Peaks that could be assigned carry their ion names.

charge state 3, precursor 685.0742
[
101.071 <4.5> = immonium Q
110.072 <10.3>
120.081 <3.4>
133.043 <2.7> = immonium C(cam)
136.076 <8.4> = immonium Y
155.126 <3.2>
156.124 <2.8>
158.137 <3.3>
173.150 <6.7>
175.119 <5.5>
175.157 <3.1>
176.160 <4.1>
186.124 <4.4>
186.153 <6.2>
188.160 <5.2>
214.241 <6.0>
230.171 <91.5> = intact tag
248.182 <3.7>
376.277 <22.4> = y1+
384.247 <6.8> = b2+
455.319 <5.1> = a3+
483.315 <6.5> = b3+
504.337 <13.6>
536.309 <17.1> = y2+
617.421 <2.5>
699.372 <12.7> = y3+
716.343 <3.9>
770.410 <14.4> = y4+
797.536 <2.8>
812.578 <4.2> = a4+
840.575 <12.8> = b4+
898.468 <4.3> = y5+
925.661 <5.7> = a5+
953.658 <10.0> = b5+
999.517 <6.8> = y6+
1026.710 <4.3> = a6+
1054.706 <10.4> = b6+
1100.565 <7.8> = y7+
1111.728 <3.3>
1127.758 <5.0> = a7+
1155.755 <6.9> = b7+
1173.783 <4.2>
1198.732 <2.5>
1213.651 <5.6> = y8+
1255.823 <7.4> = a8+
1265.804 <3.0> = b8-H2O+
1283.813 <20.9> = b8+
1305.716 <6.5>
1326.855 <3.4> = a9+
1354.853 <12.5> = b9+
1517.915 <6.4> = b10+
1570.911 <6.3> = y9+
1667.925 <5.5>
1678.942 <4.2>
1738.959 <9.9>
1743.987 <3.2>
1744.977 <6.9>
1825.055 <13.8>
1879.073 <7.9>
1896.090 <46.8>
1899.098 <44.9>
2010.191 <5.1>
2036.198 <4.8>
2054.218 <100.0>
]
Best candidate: [TMT6plex]-PGVK[TMT6plex]LTTQAYC[Carbamidomethyl]K[TMT6plex], probability 99%
Mods: a TMT 6/10/11-plex tag on the N-terminus, a TMT 6/10/11-plex tag on K4, carbamidomethylation on C11 and a TMT 6/10/11-plex tag on K12
Error: -0.1 ppm
Organism: Homo sapiens
Residues the ladder does not order: P1-G2

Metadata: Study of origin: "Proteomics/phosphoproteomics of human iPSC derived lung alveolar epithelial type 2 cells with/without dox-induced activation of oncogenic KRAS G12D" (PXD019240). Taxon: Homo sapiens. Recorded for this sample: strain: iPSC line with NKX2-1 GFP and SFTPC tdTomato reporters; material: iPSC-derived alveolar epithelial type 2 cells; genotype: doxycycline-inducible KRAS G12D in AAVS1; extract: whole proteome; tmt mix: doxycycline vs vehicle. Peptides were produced with trypsin as the protease. The instrument was Q Exactive HF-X. Multiply charged fragments may be listed at their singly charged m/z, since the data were charge-deconvoluted.